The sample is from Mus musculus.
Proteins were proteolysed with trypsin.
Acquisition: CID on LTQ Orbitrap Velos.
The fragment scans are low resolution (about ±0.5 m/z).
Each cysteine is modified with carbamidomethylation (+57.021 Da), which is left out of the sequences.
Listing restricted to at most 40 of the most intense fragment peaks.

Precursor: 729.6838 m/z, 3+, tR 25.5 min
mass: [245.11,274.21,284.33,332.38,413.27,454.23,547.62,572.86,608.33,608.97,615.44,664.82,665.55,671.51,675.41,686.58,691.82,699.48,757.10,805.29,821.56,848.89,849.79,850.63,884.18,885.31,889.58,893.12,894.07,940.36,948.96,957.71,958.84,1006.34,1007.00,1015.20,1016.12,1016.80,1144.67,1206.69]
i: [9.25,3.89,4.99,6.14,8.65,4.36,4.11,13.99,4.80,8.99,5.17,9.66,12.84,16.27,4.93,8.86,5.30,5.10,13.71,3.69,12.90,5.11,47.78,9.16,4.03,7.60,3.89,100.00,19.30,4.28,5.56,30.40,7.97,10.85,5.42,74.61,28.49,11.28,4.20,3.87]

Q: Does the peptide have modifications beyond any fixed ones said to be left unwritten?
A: Yes, namely a heavy SILAC label on R21.

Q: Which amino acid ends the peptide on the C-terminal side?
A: R, that is, arginine.

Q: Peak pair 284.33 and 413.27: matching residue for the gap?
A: The residue matching the gap of 128.94 is glutamate (E), residue mass 129.04.

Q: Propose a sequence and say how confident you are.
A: SADESGQALLAASHYASDEVR[+10.0083]
Probability: 0.99

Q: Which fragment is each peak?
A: [(284.33, "y2"), (413.27, "y3"), (615.44, "y5"), (686.58, "y6"), (1144.67, "y10"), (572.86, "y10++"), (608.33, "y11++"), (664.82, "y12++"), (757.10, "y14++"), (893.12, "y17++"), (957.71, "y18++"), (1015.20, "y19++"), (274.21, "b3"), (675.41, "b7"), (884.18, "y17-H2O++"), (1006.34, "y19-H2O++"), (849.79, "y16++ or y7")]

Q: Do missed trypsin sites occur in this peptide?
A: No missed sites.

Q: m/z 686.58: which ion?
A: What appears at m/z 686.58 is y6, namely the last 6 residues (ASDEVR), charge 1+.

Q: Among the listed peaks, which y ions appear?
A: y2, y3, y5, y6, y10, y11, y12, y14, y17, y18 and y19.

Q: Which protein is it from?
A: Spectrin alpha chain, non-erythrocytic 1 (Sptan1, P16546), residues 419 to 439.